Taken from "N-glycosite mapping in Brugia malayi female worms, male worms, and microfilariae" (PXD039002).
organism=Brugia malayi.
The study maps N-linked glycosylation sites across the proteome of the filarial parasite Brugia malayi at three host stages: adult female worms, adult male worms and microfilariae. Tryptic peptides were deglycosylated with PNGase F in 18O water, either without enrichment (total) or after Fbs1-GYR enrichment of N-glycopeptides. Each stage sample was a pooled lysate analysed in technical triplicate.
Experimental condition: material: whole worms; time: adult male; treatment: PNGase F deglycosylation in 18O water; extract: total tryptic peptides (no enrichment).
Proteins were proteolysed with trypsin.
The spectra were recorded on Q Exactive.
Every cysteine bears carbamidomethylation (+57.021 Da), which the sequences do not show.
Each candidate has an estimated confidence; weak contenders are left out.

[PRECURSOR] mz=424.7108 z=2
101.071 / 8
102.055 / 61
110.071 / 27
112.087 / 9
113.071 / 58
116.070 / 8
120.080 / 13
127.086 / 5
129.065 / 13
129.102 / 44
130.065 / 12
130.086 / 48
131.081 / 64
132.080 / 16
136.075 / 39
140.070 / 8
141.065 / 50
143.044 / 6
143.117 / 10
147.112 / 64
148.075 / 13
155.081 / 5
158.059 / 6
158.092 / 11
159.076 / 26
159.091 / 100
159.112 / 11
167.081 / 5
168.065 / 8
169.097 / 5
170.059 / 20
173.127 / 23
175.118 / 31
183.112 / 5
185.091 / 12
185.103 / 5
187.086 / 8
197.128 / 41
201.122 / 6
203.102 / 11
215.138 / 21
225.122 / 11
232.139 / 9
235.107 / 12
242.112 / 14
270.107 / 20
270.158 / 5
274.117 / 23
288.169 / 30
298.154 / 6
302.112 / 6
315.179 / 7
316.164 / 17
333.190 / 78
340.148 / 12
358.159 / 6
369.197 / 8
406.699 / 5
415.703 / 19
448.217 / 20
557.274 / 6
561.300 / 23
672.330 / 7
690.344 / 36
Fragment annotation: 147.112: y1 +K, 333.190: y2 +W, 448.217: y3 +D, 561.300: y4 +I, 690.344: y5 +E, 159.076: b2 +GT, 129.102: y1-H2O, 130.086: y1-NH3, 315.179: y2-H2O, 316.164: y2-NH3, 672.330: y5-H2O, 141.065: b2-H2O, 270.107: b3-H2O, 131.081: a2, 415.703: parent-H2O^2, 274.117: DW-CO internal, 302.112: DW internal, 340.148: EID-H2O internal, 358.159: EID internal, 102.055: immonium E, 159.091: immonium W
Matches:
1. GTEIDWK 99%
Modifications: none | Share of listed intensity explained: 55% | Bonds covered: 5 of 6 | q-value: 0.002 | Protein: BMA-NAP-1 (Bma-nap-1, A0A0K0J8P5) | Residues: 207-213 | Species: Brugia malayi